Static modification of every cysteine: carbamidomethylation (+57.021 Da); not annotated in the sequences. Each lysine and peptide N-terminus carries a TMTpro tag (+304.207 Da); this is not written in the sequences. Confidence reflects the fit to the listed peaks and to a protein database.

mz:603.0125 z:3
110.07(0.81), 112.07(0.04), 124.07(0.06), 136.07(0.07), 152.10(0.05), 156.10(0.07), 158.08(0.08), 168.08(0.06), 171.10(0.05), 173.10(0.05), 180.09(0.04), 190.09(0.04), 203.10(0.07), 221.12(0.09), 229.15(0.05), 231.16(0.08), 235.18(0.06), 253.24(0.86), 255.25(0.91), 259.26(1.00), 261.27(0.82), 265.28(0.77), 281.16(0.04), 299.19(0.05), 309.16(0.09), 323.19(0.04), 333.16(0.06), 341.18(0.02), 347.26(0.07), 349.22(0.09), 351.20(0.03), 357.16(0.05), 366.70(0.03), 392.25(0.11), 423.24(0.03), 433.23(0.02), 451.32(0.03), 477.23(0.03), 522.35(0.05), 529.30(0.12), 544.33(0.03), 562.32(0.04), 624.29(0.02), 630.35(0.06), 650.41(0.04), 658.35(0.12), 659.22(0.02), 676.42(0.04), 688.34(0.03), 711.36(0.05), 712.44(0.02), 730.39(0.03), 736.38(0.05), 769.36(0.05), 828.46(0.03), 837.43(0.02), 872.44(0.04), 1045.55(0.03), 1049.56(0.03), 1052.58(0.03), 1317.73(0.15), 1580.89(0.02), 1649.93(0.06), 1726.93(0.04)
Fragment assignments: 451.32 is y1 +K; 522.35 is y2 +A; 650.41 is y3 +Q; 392.25 is b1 +S; 529.30 is b2 +H; 658.35 is b3 +E; 828.46 is b5 +AV; 630.35 is a3; 110.07 is immonium H
Proposed sequence: SHEAVESLQAK
Estimated confidence: 0.99
PTMs: only the fixed ones; Calculated monoisotopic mass: 1806.0133 Da; Precursor error: +1.3 ppm; Matched intensity: 17%; Backbone bonds with an ion: 7 of 10; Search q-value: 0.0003; Stretches of unproven order: A4-V5, E6-L8

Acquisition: Biological source: Cricetulus griseus. Sample details: run type: fraction series; strain: CHO-K1 GS; material: cells; extract: tryptic peptides, high pH reversed-phase fraction; fraction: fraction 2. enzyme=trypsin. Data acquired on timsTOF Pro.